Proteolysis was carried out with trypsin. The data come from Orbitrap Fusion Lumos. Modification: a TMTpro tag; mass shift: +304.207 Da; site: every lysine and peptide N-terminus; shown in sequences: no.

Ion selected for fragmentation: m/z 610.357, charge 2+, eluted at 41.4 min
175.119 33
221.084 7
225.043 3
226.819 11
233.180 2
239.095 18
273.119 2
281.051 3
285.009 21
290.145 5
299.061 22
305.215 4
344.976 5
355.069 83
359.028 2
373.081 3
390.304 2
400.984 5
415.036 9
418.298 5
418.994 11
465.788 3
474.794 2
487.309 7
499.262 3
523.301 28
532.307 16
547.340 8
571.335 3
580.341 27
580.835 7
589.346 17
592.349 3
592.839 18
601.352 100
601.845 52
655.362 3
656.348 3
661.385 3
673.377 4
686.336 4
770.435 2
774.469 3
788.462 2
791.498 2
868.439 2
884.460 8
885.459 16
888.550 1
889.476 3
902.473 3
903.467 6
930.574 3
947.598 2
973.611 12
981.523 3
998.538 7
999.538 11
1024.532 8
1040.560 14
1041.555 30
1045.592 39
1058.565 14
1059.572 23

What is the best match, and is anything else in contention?
LENLRDR - 95%

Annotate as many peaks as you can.
175.119,y1
273.119,y2-NH3
290.145,y2
305.215,intact tag
390.304,a1
418.298,b1
465.788,b5 2+
499.262,int(NLRD)
523.301,b6 2+
547.340,b2
601.352,parent-H2O 2+
601.845,parent-NH3 2+
655.362,y5-H2O
656.348,y5-NH3
661.385,b3
673.377,y5
774.469,b4
930.574,b5
1045.592,b6

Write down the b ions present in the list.
b1, b2, b3, b4, b5 and b6.

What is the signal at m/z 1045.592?
For m/z 1045.592, the assignment is b6: the first 6 residues (LENLRD), charge 1+.

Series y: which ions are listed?
y1, y2 and y5.

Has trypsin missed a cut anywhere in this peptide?
1 left uncut: after R5.